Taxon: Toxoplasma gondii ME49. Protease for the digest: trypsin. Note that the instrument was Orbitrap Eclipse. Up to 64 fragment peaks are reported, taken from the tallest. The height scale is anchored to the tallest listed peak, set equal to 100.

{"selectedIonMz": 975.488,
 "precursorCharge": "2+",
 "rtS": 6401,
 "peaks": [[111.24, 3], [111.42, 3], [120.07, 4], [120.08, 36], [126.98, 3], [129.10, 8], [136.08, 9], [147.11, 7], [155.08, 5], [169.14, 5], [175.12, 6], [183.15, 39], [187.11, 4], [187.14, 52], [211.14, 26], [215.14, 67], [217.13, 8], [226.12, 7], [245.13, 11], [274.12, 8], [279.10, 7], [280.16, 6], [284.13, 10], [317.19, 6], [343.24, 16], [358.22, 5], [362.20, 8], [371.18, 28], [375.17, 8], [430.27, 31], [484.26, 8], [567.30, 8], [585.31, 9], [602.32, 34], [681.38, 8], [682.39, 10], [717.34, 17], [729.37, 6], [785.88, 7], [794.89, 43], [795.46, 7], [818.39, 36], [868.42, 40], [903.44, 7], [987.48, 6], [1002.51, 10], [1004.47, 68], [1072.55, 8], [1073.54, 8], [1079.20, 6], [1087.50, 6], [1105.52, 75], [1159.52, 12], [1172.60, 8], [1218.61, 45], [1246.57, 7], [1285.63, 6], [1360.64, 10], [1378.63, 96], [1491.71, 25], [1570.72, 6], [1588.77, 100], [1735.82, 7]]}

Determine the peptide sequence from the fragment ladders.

The precursor ion at m/z 975.488 carries charge 2+, so its neutral mass is 1948.961 Da.

Starting from water plus a proton (19.018), the y series reads from the C-terminus:
y1 147.11: +128.09 = K
y3 343.24: +196.13 = maybe P + V; order not shown
y4 430.27: +87.03 = S
y6 602.32: +172.05 = maybe D + G; order not shown
y7 717.34: +115.02 = D
y8 818.39: +101.05 = T
y9 1004.47: +186.08 = W
y10 1105.52: +101.05 = T
y11 1218.61: +113.09 = L/I
y12 1378.63: +160.02 = C(+57.02)
y13 1491.71: +113.08 = L/I
y14 1588.77: +97.06 = P
From the final y ion to the whole peptide (MH+): 361.20 = a gap, left open

b series, read from the N-terminus, beginning at a proton (1.007):
b2 215.14: +214.13 = maybe L/I + T; order not shown
b3 362.20: +147.06 = F

Combined: (214.13 Da)FPLC[Carbamidomethyl]LTWTD(172.05 Da)S(196.13 Da)K. These steps give only the mass of each gap. L = Leu or Ile.

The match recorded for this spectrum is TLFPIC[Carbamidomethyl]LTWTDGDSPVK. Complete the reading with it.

The gap of 214.13 is TL, calculated 214.132.
The gap of 172.05 is GD, calculated 172.048.
The gap of 196.13 is PV, calculated 196.121.
Calculated mass 1948.960 Da; observed 1948.961 Da.

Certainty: confident, 99%
Explained peaks:
120.08,Imm-F
129.10,y(1)-H2O
147.11,y(1)
183.15,internal-PI-CO
187.14,a(2)
211.14,internal-PI
215.14,b(2)
217.13,internal-FP-CO
245.13,internal-FP
274.12,internal-IC[Carbamidomethyl]
343.24,y(3)
362.20,b(3)
371.18,internal-PIC[Carbamidomethyl]
375.17,internal-C[Carbamidomethyl]LT
430.27,y(4)
585.31,internal-PIC[Carbamidomethyl]LT
602.32,y(6)
717.34,y(7)
785.88,y(14)-H2O²⁺
794.89,y(14)²⁺
818.39,y(8)
868.42,y(15)²⁺
1004.47,y(9)
1087.50,y(10)-H2O
1105.52,y(10)
1218.61,y(11)
1378.63,y(12)
1491.71,y(13)
1588.77,y(14)